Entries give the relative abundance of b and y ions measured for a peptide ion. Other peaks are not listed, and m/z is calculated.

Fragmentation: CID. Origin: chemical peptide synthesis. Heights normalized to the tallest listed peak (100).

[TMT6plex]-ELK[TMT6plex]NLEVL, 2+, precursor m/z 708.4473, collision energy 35
359.213 3 b1
472.297 7 b2
473.297 5 y4
528.845 9 b5++
529.345 7 y7++
593.366 100 b6++
642.900 46 b7++
944.598 2 y6
1057.682 3 y7

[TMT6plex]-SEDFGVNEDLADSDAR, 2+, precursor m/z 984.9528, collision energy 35
317.202 4 b1
361.183 2 y3
431.699 1 y8++
446.245 14 b2
448.215 39 y4
561.272 100 b3
563.242 7 y5
634.279 6 y6
708.340 13 b4
747.363 77 y7
765.362 16 b5
826.855 2 y15++
862.390 20 y8
864.430 30 b6
978.473 6 b7
991.433 2 y9
1105.476 15 y10
1107.516 19 b8
1204.544 7 y11
1222.542 91 b9
1261.566 16 y12
1335.627 12 b10
1406.664 10 b11
1408.634 84 y13
1521.691 54 b12
1523.661 16 y14
1608.723 2 b13
1652.703 2 y15
1723.750 36 b14
1794.787 6 b15

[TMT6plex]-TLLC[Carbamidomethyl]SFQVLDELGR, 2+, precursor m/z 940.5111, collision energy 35
331.218 34 b1
345.224 35 y3
401.227 2 y7++
444.302 56 b2
474.267 99 y4
557.386 51 b3
589.294 37 y5
662.322 1 y11++
702.378 28 y6
717.417 45 b4
718.864 14 y12++
775.406 2 y13++
801.446 28 y7
804.449 30 b5
929.505 14 y8
951.517 22 b6
1076.573 34 y9
1079.576 74 b7
1163.605 58 y10
1178.644 53 b8
1291.728 29 b9
1323.636 87 y11
1406.755 100 b10
1436.720 63 y12
1535.798 21 b11
1549.804 41 y13
1648.882 7 b12
1705.903 13 b13

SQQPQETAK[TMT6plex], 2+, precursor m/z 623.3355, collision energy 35
216.098 12 b2
344.156 22 b3
376.276 19 y1
403.234 1 y5++
447.313 19 y2
451.761 26 y6++
515.790 50 y7++
548.361 19 y3
569.268 3 b5
579.819 2 y8++
677.403 7 y4
698.310 8 b6
799.358 7 b7
805.462 2 y5
870.395 7 b8
902.514 100 y6
1030.573 5 y7

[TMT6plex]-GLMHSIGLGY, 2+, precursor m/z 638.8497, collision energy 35
239.103 5 y2
352.187 2 y3
378.207 18 b5++
400.276 3 b2
409.208 4 y4
434.749 8 b6++
463.260 100 b7++
519.802 46 b8++
522.292 5 y5
531.316 8 b3
548.313 69 b9++
609.324 4 y6
668.375 13 b4
746.383 2 y7
755.407 12 b5
868.491 17 b6
925.513 5 b7

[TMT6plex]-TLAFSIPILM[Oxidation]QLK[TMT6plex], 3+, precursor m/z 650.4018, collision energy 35
309.213 2 y3++
376.276 78 y1
382.731 7 y4++
439.273 16 y5++
444.302 1 b2
489.360 28 y2
515.339 6 b3
544.341 100 y7++
600.883 11 y8++
617.418 21 y3
662.407 3 b4
717.933 1 y10++
749.440 7 b5
764.454 18 y4
862.524 76 b6
877.538 6 y5
990.622 1 y6
1072.660 13 b8
1087.675 11 y7
1185.745 5 b9
1332.780 1 b10

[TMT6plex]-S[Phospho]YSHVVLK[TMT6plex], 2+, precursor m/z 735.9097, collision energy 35
376.276 2 y1
489.360 1 y2
588.428 2 y3
687.497 100 y4

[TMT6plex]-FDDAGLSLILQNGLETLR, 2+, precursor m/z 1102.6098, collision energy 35
377.239 5 b1
389.251 6 y3
492.266 36 b2
518.293 2 y4
607.292 100 b3
631.377 2 y5
678.330 12 b4
678.896 4 y12++
688.399 8 y6
735.351 17 b5
802.442 16 y7
848.435 24 b6
914.494 4 y17++
930.500 14 y8
935.467 17 b7
1043.584 38 y9
1048.551 21 b8
1156.668 18 y10
1161.635 29 b9
1269.753 10 y11
1274.719 14 b10
1356.785 33 y12
1402.778 10 b11
1469.869 6 y13
1516.821 5 b12
1526.890 18 y14
1573.842 1 b13
1597.927 76 y15
1686.926 4 b14
1712.954 26 y16
1815.969 8 b15
1827.981 8 y17

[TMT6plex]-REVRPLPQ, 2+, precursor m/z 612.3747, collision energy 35
244.129 74 y2
305.687 4 y5++
355.221 38 y6++
357.213 80 y3
385.745 18 b4++
386.271 46 b1
434.272 18 b5++
454.266 38 y4
490.814 100 b6++
515.314 56 b2
539.340 94 b7++
709.436 80 y6
770.483 38 b4
838.478 62 y7
867.536 4 b5
980.620 8 b6
1077.673 2 b7

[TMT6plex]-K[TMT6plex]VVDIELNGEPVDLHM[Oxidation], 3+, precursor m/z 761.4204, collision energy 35
303.112 6 y2
343.752 3 b2++
416.196 12 y3
450.800 47 b4++
507.342 9 b5++
531.223 6 y4
571.863 47 b6++
587.428 3 b1
628.405 28 b7++
630.292 3 y5
685.426 38 b8++
686.497 16 b2
713.937 12 b9++
727.344 31 y6
749.348 6 y13++
778.458 100 b10++
785.565 3 b3
826.985 3 b11++
876.519 16 b12++
900.592 6 b4
913.408 6 y8
934.032 100 b13++
990.575 44 b14++
1013.676 3 b5
1027.451 9 y9
1059.104 6 b15++
1140.535 3 y10
1142.719 6 b6
1255.803 3 b7
1382.662 6 y12
1555.910 6 b10

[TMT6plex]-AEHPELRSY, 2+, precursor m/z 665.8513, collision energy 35
269.113 5 y2
269.653 2 y4++
301.207 12 b1
382.701 1 y6++
397.206 13 b5++
425.214 5 y3
430.250 49 b2
451.230 3 y7++
453.748 15 b6++
515.751 4 y8++
531.798 57 b7++
538.298 100 y4
567.309 65 b3
575.314 54 b8++
764.394 39 y6
793.404 86 b5
901.453 49 y7
906.488 6 b6
1030.495 8 y8

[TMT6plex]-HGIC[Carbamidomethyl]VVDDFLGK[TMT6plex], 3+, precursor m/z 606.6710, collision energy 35
349.186 8 b4++
367.229 2 b1
376.276 9 y1
398.720 12 b5++
433.297 73 y2
448.255 8 b6++
505.768 16 b7++
537.335 4 b3
546.381 32 y3
563.282 44 b8++
636.816 74 b9++
641.339 1 y9++
693.450 100 y4
697.365 2 b4
721.869 13 b11++
726.392 2 y11++
796.434 4 b5
808.477 6 y5
895.502 3 b6
923.504 9 y6
1022.572 4 y7
1125.556 1 b8

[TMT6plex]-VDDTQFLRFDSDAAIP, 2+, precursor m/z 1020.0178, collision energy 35
444.266 3 b2
559.292 7 b3
733.878 13 b10++
835.383 23 y8
870.426 8 b13++
905.944 60 b14++
935.467 1 b6
962.486 100 b15++
1480.743 4 y13
1595.770 1 y14